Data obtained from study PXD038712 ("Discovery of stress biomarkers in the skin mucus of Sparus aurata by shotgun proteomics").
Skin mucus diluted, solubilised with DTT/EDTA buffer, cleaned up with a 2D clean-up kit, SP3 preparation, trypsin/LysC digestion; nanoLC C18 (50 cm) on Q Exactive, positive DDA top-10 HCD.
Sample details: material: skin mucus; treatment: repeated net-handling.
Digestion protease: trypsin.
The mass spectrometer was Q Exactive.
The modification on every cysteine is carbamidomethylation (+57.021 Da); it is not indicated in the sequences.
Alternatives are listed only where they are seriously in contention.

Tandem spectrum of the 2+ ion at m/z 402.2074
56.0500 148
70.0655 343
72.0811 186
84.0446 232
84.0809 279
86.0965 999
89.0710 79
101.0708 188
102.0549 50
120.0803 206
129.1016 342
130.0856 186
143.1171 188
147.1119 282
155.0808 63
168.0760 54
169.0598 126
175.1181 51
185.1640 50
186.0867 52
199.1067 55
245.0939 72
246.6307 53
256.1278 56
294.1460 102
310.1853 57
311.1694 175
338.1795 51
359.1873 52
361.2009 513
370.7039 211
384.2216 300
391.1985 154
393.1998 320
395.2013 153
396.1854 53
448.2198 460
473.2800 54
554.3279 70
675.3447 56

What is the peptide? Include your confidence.
QGGLGPM[Oxidation]K, high

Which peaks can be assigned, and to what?
  86.0965 imm(L/I)
  448.2198 y4
  70.0655 imm(P)
  129.1016 y1-H2O
  393.1998 prec-H2O 2+
  384.2216 y4-CH4SO
  147.1119 y1
  84.0809 imm(K-NH3)
  84.0446 imm(Q-NH3)
  101.0708 a1
  130.0856 y1-NH3
  391.1985 y3
  395.2013 b5-H2O
  169.0598 b2-NH3
  294.1460 y2
  245.0939 int(PM[Oxidation])
  554.3279 y6-CH4SO
  155.0808 int(GP)
  675.3447 y7
  168.0760 b2-H2O
  396.1854 b5-NH3
  186.0867 b2
  338.1795 y7 2+

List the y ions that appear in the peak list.
y1, y2, y3, y4 and y7.

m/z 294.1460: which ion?
Ion: y2. m/z: 294.1460. Corresponds to the last 2 residues (MK), charge 1+.